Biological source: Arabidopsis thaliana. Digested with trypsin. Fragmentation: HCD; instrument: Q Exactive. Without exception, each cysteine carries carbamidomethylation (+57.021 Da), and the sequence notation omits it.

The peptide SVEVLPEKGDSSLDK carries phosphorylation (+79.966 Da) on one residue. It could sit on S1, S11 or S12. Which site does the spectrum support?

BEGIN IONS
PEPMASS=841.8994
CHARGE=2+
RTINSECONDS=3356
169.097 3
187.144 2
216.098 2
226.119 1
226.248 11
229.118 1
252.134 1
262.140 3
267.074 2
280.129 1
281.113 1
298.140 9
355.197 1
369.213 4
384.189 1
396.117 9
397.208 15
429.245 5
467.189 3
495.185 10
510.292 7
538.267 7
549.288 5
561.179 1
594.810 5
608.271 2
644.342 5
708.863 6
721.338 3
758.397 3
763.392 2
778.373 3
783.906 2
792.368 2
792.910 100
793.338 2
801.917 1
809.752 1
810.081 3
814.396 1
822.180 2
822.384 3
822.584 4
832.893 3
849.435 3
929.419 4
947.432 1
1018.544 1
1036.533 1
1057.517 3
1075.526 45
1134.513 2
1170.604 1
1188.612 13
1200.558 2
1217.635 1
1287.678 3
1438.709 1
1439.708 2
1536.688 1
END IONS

Modified at S1: S[Phospho]VEVLPEKGDSSLDK. Ion(s) b4 at 495.185, y10 at 1075.526 and y11 at 1188.612: match for S1, no match for S11. For b4 at 495.185, y10 at 1075.526 and y11 at 1188.612, S1 gives a match and placement on S12 gives none.

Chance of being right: 0.99
Peaks accounted for: 169.097 -> b2-98; 229.118 -> internal-VE; 262.140 -> y2; 267.074 -> b2; 298.140 -> b3-98; 355.197 -> internal-PEK; 396.117 -> b3; 397.208 -> b4-98; 467.189 -> a4; 495.185 -> b4; 510.292 -> b5-98; 538.267 -> y10(2+); 549.288 -> y5; 594.810 -> y11(2+); 608.271 -> b5; 644.342 -> y12(2+); 708.863 -> y13(2+); 721.338 -> y7; 758.397 -> y14(2+); 792.910 -> prec-98(2+); 832.893 -> prec-18(2+); 849.435 -> y8; 1036.533 -> b10-98; 1057.517 -> y10-18; 1075.526 -> y10; 1134.513 -> b10; 1170.604 -> y11-18; 1188.612 -> y11; 1287.678 -> y12; 1438.709 -> b14-98; 1439.708 -> b14-98 iso1; 1536.688 -> b14